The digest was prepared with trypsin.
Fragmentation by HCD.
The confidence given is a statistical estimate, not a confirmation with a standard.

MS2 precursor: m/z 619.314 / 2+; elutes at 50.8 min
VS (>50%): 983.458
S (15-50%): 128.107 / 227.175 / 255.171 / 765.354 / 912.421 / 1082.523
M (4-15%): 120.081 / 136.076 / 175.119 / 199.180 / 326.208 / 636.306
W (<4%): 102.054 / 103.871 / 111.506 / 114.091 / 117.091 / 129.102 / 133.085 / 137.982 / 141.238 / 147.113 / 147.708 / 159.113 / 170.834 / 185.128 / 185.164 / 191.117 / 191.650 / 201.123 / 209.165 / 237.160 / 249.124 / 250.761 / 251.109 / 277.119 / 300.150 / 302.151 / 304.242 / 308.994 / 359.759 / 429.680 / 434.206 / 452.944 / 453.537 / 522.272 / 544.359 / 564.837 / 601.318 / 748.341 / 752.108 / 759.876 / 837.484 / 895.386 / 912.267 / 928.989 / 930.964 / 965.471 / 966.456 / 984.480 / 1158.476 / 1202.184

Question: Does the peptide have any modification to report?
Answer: Yes; acetylation on the N-terminus.

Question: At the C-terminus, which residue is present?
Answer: Arginine, symbol R.

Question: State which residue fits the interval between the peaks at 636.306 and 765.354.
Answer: The step is 129.048; glutamate (E) has residue mass 129.043 and matches it.

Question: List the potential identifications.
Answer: (ac)-IVAFENAFER (99%)

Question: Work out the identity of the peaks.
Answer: y8 = 983.458, a1 = 128.107, a2 = 227.175, y7 = 912.421, b2 = 255.171, y9 = 1082.523, y6 = 765.354, y5 = 636.306, b3 = 326.208, imm. F = 120.081, y1 = 175.119, y4 = 522.272, imm. E = 102.054, b2-H2O = 237.160, FE internal = 277.119, y3-NH3 = 434.206, y7-NH3 = 895.386, FE-CO internal = 249.124

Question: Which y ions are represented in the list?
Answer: y1, y4, y5, y6, y7, y8 and y9.

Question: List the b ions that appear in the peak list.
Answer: b2 and b3.

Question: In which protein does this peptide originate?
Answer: General vesicular transport factor p115 (USO1, O60763), residues 203 to 212.